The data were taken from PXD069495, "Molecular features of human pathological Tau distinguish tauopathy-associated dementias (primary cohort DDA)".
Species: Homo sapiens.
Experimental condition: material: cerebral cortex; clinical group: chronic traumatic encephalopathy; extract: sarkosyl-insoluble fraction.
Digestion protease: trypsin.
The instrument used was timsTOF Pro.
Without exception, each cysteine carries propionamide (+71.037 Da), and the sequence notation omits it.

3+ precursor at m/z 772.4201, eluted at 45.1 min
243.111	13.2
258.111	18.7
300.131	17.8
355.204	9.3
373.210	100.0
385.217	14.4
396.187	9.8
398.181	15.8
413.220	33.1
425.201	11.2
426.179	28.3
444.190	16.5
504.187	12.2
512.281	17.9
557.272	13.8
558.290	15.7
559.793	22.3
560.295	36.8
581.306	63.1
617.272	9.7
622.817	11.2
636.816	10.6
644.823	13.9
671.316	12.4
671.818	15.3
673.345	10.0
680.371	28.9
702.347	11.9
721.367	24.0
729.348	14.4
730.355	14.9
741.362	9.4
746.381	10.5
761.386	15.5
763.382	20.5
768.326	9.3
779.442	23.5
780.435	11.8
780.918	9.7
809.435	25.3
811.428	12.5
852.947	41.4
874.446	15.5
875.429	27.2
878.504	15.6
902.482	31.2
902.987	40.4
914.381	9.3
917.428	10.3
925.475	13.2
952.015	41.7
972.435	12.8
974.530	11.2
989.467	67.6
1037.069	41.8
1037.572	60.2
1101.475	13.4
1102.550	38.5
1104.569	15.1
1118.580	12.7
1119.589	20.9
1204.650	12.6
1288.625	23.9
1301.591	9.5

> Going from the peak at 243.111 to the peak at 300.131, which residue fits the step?
Difference 57.020, in line with glycine (G) (residue mass 57.021).

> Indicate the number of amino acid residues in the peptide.
The peptide is 22 residues long.

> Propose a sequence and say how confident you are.
NQGLVVSGPVKDQDVVVPEHAK (99%)

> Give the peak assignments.
| m/z | ion |
|---|---|
| 243.111 | b2+ |
| 300.131 | b3+ |
| 355.204 | y3+ |
| 385.217 | a4+ |
| 396.187 | b4-NH3+ |
| 413.220 | b4+ |
| 512.281 | b5+ |
| 581.306 | y5+ |
| 680.371 | y6+ |
| 779.442 | y7+ |
| 780.918 | y14++ |
| 809.435 | y15++ |
| 852.947 | y16++ |
| 878.504 | y8+ |
| 902.482 | y17++ |
| 902.987 | y17++ isotope |
| 952.015 | y18++ |
| 1037.069 | y20++ |
| 1037.572 | y20++ isotope |
| 1104.569 | y10-NH3+ |

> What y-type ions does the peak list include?
y3, y5, y6, y7, y8, y14, y15, y16, y17, y18 and y20.

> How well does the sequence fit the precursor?
Computed m/z 772.4166, giving +4.5 ppm error.